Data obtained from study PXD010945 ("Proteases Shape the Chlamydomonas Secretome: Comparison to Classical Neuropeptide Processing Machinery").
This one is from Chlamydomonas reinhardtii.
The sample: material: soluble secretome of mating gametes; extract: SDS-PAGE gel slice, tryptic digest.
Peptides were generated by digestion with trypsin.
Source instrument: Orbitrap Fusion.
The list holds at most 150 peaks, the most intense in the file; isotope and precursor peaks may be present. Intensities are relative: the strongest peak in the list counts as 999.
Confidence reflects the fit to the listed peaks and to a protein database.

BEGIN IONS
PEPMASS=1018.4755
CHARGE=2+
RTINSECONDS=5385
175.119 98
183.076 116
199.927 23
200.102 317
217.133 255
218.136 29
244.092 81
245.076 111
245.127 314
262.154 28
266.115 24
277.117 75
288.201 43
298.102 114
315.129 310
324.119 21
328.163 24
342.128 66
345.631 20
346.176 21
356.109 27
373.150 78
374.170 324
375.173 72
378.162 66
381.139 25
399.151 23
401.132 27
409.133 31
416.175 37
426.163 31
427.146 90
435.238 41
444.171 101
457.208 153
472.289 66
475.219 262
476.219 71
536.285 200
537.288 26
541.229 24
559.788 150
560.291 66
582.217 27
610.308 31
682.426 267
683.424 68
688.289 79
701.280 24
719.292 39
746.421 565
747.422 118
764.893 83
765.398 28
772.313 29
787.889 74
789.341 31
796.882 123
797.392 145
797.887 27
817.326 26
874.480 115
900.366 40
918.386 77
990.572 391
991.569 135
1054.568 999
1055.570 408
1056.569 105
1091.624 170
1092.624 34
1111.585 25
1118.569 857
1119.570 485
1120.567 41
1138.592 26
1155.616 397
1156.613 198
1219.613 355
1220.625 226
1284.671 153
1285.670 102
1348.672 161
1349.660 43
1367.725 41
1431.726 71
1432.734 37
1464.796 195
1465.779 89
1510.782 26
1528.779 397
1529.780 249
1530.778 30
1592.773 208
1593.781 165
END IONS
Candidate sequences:
  AQDEPFETPM(+15.99)QPITM(+15.99)LR, 99%
Intensity explained: 83% | Precursor neutral mass: 2034.936 Da | Order not fixed by the main ion series: A1-Q2, P9-M10, P12-I13
Fragment ions: y1 +R at 175.119 | y2 +L at 288.201 | y3 +M(+15.99) at 435.238 | y4 +T at 536.285 | y6 +PI at 746.421 | y7 +Q at 874.480 | y9 +PM(+15.99) at 1118.569 | y9^2+ at 559.788 | y10 +T at 1219.613 | y10^2+ at 610.308 | y11 +E at 1348.672 | y13 +PF at 1592.773 | y13^2+ at 796.882 | b2 +AQ at 200.102 | b3 +D at 315.129 | b4 +E at 444.171 | b5 +P at 541.229 | b6 +F at 688.289 | b7 +E at 817.326 | b8 +T at 918.386 | y4-CH4SO at 472.289 | y6-CH4SO at 682.426 | y9-CH4SO at 1054.568 | y10-CH4SO at 1155.616 | y12-CH4SO at 1431.726 | y13-CH4SO at 1528.779 | y13-CH4SO^2+ at 764.893 | y13-H2O^2+ at 787.889 | b2-NH3 at 183.076 | b3-NH3 at 298.102 | b4-H2O at 426.163 | b4-NH3 at 427.146 | b8-H2O at 900.366 | a4 at 416.175 | a7 at 789.341 | internal-PF-CO at 217.133 | internal-QD at 244.092 | internal-DE at 245.076 | internal-PF at 245.127 | internal-FE at 277.117 | internal-DEP-H2O at 324.119 | internal-DEP at 342.128 | internal-PM(+15.99)Q at 373.150 | internal-EPF at 374.170 | internal-FET at 378.162 | internal-PFET at 475.219 | internal-PF-CO isotope at 218.136 | internal-EPF isotope at 375.173 | internal-PFET isotope at 476.219 | y4 isotope at 537.288 | y9^2+ isotope at 560.291 | y6-CH4SO isotope at 683.424 | y6 isotope at 747.422 | y13-CH4SO^2+ isotope at 765.398 | y9-CH4SO isotope at 1055.570 | y9-CH4SO 2nd isotope at 1056.569 | y9 isotope at 1119.570 | y9 2nd isotope at 1120.567 | y10-CH4SO isotope at 1156.613 | y10 isotope at 1220.625 | y12-CH4SO isotope at 1432.734 | y13-CH4SO isotope at 1529.780 | y13-CH4SO 2nd isotope at 1530.778 | y13 isotope at 1593.781